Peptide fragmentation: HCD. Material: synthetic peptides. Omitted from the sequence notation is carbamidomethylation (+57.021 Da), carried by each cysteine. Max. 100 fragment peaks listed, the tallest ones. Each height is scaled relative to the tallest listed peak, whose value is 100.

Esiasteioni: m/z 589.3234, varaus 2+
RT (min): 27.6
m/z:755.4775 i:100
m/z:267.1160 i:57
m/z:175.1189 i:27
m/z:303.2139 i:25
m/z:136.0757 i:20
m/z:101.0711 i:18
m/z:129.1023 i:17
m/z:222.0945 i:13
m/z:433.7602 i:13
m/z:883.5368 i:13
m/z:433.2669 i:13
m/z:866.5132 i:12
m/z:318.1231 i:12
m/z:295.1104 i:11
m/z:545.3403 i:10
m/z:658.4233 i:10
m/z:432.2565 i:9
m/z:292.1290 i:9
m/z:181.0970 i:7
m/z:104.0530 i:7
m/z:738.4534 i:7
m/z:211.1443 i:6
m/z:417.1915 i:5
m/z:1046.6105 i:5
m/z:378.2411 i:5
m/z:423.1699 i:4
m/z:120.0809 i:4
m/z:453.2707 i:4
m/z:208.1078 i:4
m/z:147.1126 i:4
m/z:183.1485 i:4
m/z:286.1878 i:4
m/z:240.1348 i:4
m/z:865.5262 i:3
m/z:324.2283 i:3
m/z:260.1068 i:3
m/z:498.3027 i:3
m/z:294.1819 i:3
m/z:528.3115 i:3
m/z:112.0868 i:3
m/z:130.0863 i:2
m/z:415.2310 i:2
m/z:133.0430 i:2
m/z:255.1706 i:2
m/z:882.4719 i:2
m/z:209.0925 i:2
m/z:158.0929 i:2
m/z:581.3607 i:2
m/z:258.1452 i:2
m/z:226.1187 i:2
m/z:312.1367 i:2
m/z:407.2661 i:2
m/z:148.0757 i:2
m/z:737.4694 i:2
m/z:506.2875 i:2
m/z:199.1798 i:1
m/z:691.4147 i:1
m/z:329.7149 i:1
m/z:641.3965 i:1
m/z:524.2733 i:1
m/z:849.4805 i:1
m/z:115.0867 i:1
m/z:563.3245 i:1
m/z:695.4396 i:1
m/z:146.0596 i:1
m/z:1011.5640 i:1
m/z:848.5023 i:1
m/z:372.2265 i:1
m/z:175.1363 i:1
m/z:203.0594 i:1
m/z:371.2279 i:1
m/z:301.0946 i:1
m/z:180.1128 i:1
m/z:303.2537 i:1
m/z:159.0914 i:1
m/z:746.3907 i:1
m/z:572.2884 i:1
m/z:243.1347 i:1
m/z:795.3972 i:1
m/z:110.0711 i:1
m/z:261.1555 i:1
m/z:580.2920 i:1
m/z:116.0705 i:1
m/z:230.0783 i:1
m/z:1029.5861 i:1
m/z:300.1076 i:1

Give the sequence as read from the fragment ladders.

A precursor at m/z 589.3234 with charge 2+ means a neutral mass of 1176.632 Da.

Stepping through the y ions from the C-terminus, beginning from water plus a proton (19.018):
y1 175.1189: +156.1011 = R
y2 303.2139: +128.0950 = K
y3 432.2565: +129.0426 = E
y4 545.3403: +113.0838 = L/I
y5 658.4233: +113.0830 = L/I
y6 755.4775: +97.0542 = P
y7 883.5368: +128.0593 = Q
Last y ion to whole peptide (MH+): 294.10 = a gap, perhaps F + M(+15.99), or M + Y

b-ion series, N-terminus onward, starting at 1.007 (a proton):
b2 295.1104: +294.1031 = a gap, perhaps F + M(+15.99), or M + Y
b3 423.1699: +128.0595 = Q
b(n) 746.3907: +323.2208 = a stretch that the mass alone does not identify
From the final b ion to the whole peptide (MH+ minus water): 413.24 = a stretch that the mass alone does not identify

That gives [294.1031 Da]QPLLEKR; these steps do not settle the rest. Any L could be I.

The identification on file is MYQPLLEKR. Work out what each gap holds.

Gap 294.1031 -> MY (294.104)
Its calculated mass is 1176.633 Da, and the precursor gives 1176.632.

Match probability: 99%
Assigned peaks: 755.4775 is y6 | 267.1160 is a2 | 175.1189 is y1 | 303.2139 is y2 | 136.0757 is immonium Y | 101.0711 is immonium Q | 433.7602 is y7-NH3 2+ | 883.5368 is y7 | 433.2669 is y7-H2O 2+ | 866.5132 is y7-NH3 | 295.1104 is b2 | 545.3403 is y4 | 658.4233 is y5 | 432.2565 is y3 | 292.1290 is internal-YQ | 104.0530 is immonium M | 738.4534 is y6-NH3 | 211.1443 is internal-PL | 378.2411 is y6 2+ | 423.1699 is b3 | 453.2707 is internal-PLLE | 183.1485 is internal-PL-CO | 286.1878 is y2-NH3 | 240.1348 is internal-EK-H2O | 865.5262 is y7-H2O | 324.2283 is internal-PLL | 528.3115 is y4-NH3 | 112.0868 is immonium R-NH3 | 415.2310 is y3-NH3 | 158.0929 is y1-NH3 | 258.1452 is internal-EK | 226.1187 is internal-QP | 737.4694 is y6-H2O | 329.7149 is y5 2+ | 641.3965 is y5-NH3 | 371.2279 is internal-LEK | 746.3907 is b6 | 243.1347 is internal-LE